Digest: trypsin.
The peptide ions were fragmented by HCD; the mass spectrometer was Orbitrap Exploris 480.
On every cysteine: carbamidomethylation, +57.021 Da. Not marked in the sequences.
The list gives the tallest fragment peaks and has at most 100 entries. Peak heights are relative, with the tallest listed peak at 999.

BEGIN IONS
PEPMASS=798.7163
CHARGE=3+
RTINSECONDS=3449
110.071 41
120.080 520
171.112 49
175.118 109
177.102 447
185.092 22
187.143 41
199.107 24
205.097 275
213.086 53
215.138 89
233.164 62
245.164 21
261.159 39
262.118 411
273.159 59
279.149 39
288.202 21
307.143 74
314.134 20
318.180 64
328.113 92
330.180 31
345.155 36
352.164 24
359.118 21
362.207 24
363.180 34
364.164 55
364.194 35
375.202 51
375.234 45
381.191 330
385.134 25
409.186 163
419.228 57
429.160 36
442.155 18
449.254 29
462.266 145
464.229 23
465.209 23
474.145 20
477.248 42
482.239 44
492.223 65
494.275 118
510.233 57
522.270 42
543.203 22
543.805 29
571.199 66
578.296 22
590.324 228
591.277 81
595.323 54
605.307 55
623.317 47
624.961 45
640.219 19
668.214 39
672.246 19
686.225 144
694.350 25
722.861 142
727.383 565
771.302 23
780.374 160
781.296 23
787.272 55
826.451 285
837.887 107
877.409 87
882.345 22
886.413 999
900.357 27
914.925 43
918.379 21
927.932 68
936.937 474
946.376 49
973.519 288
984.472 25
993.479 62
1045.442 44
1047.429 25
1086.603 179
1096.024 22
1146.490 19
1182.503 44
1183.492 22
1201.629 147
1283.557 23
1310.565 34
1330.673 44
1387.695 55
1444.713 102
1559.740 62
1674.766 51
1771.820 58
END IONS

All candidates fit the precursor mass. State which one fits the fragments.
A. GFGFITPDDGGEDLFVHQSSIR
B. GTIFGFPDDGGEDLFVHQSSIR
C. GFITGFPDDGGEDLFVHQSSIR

Answer: A (GFGFITPDDGGEDLFVHQSSIR).

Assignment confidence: 0.99
Matched peaks: Imm-H 110.071; Imm-F 120.080; internal TP-CO 171.112; y1 175.118; a2 177.102; internal PD-CO 185.092; internal IT-CO 187.143; internal TP 199.107; b2 205.097; internal PD 213.086; internal IT 215.138; internal FI-CO 233.164; internal FI 261.159; b3 262.118; y2 288.202; internal TPD 314.134; internal GFI 318.180; internal PDD 328.113; internal FGF 352.164; internal DGGE 359.118; internal FIT 362.207; y6++ 364.194; y3 375.234; a4 381.191; internal PDDG 385.134; b4 409.186; internal GFIT 419.228; internal TPDD 429.160; internal PDDGG 442.155; y4 462.266; a5 494.275; b5 522.270; y9++ 543.805; internal PDDGGE 571.199; y5 590.324; a6 595.323; b6-H2O 605.307; b6 623.317; y12++ 694.350; y13++ 722.861; y6 727.383; y14++ 780.374; y7 826.451; y15++ 837.887; y16-H2O++ 877.409; y16++ 886.413; y17-H2O++ 927.932; y17++ 936.937; y8 973.519; y18-H2O++ 984.472; y18++ 993.479; y9 1086.603; y10 1201.629; y11 1330.673; y12 1387.695; y13 1444.713; y14 1559.740; y15 1674.766; y16 1771.820